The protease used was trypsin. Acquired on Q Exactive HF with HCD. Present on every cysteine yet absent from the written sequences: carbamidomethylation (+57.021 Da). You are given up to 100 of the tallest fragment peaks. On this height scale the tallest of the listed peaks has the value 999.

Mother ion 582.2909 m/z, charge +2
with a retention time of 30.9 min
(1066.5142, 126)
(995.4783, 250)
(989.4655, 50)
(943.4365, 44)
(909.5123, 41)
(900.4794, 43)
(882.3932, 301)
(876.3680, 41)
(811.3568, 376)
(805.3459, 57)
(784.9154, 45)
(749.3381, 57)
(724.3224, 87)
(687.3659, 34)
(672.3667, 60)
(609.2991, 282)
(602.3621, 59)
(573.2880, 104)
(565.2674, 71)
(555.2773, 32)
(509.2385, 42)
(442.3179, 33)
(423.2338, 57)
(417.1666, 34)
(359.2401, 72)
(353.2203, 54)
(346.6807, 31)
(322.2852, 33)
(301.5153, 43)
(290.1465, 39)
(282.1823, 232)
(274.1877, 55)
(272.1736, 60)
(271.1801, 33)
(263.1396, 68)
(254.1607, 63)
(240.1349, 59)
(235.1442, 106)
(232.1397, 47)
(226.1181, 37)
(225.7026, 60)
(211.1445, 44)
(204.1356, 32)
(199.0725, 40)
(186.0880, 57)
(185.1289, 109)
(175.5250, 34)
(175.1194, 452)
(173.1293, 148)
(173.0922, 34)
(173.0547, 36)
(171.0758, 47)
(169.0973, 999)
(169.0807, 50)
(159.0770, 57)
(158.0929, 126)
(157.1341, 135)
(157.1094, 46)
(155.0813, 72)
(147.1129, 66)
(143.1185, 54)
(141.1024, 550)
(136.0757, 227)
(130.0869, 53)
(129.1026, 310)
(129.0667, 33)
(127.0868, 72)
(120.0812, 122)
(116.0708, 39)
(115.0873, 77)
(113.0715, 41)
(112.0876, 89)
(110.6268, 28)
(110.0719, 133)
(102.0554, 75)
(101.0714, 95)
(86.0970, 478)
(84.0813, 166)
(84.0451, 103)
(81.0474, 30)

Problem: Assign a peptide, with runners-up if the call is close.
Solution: PALASDGETFR
Posterior probability: 99%

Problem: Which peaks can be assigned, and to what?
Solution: imm(E-H2O) = 84.0451; imm(L/I) = 86.0970; imm(E) = 102.0554; imm(R-NH3) = 112.0876; imm(F) = 120.0812; a2 = 141.1024; y1-H2O = 157.1094; int AL-CO = 157.1341; y1-NH3 = 158.0929; int AS = 159.0770; b2 = 169.0973; int DG = 173.0547; y1 = 175.1194; int AL = 185.1289; b3 = 282.1823; b4 = 353.2203; y3 = 423.2338; b6 = 555.2773; prec-H2O²⁺ = 573.2880; y5 = 609.2991; y6 = 724.3224; y7 = 811.3568; y8 = 882.3932; b10 = 989.4655; y9 = 995.4783; y10 = 1066.5142

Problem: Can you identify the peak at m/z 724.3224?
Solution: Peak at m/z 724.3224, assigned y6: the last 6 residues (DGETFR), charge 1+.

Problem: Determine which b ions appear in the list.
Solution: b2, b3, b4, b6 and b10.

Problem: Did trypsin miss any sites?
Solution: No, none.